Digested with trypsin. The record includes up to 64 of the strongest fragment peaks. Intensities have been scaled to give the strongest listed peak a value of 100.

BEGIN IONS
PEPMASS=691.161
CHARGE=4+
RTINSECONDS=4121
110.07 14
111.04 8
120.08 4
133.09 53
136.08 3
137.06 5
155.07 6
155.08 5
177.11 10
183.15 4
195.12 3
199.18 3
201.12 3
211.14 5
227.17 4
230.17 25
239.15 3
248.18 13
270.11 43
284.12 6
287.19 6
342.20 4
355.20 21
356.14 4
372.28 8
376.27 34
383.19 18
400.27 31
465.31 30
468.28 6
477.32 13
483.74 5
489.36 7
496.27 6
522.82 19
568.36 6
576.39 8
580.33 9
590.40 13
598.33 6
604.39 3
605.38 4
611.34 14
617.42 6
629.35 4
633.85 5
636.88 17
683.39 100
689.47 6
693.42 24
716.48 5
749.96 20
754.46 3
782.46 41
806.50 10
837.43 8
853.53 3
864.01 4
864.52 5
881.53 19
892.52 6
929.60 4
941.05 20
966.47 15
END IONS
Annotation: 376.27 -> y1; 489.36 -> y2; 617.42 -> y3; 716.48 -> y4; 929.60 -> y6; 465.31 -> y6++; 522.82 -> y7++; 580.33 -> y8++; 636.88 -> y9++; 693.42 -> y10++; 749.96 -> y11++; 806.50 -> y12++; 864.01 -> y13++; 892.52 -> y14++; 941.05 -> y15++; 287.19 -> b1; 400.27 -> b2; 568.36 -> b4; 683.39 -> b5; 782.46 -> b6; 881.53 -> b7; 372.28 -> a2; 754.46 -> a6; 853.53 -> a7; 155.08 -> internal-PG; 183.15 -> internal-LP-CO; 199.18 -> internal-IL-CO; 211.14 -> internal-LP; 227.17 -> internal-IL; 270.11 -> internal-PGD; 284.12 -> internal-PAD; 342.20 -> internal-DIL; 383.19 -> internal-PADV; 496.27 -> internal-PGDIL; 230.17 -> whole tag; 864.52 -> y13++ 13C
First choice: [+229.1629]-GLPADVVPGDILLLDDGRVQLK[+229.1629] (very high)
Modifications: a TMT 6/10/11-plex tag on the N-terminus and a TMT 6/10/11-plex tag on K22
Formula: C119[13C]8H215N29[15N]2O36
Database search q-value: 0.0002
Order not fixed by the main ion series: P3-A4, G17-R18
Likely also present: [+229.1629]-AFYPEEISSMVLTK[+229.1629], charge 3, m/z 691.71; its peaks: 477.32 -> y2; 590.40 -> y3; 611.34 -> b3; 689.47 -> y4; 837.43 -> b5; 966.47 -> b6